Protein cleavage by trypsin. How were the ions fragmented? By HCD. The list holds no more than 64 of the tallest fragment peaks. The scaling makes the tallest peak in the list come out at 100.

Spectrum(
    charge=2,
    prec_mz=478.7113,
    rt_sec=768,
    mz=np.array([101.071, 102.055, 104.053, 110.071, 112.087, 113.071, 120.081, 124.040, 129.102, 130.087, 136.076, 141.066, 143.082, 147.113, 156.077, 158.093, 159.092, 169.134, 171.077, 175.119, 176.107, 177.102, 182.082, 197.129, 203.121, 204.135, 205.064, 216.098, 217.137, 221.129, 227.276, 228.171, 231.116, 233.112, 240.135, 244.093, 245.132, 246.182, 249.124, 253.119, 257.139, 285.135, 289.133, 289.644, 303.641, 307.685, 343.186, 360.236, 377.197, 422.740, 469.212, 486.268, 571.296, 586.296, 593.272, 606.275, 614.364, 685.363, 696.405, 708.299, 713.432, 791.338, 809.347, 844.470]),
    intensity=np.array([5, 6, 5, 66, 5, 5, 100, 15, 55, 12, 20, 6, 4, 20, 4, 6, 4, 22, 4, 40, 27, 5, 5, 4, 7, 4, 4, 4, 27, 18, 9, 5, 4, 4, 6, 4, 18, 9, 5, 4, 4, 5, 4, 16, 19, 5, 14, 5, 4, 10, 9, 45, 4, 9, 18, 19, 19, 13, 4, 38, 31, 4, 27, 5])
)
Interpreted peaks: immonium F at 120.081; y1 at 175.119; y6 at 708.299; y7 at 809.347; a2 at 221.129; y5 at 593.272; y1-NH3 at 158.093; immonium R-NH3 at 112.087; immonium M at 104.053; b2 at 249.124; b2-H2O at 231.116; y3 at 377.197; y2-NH3 at 289.133; y7-H2O at 791.338
Possible peptides:
- FTDDTAMR: confident
Monoisotopic mass: 955.4069 Da
Intensity explained: 31%
Backbone bonds with an ion: 5 of 7
Observed mass: 955.408 Da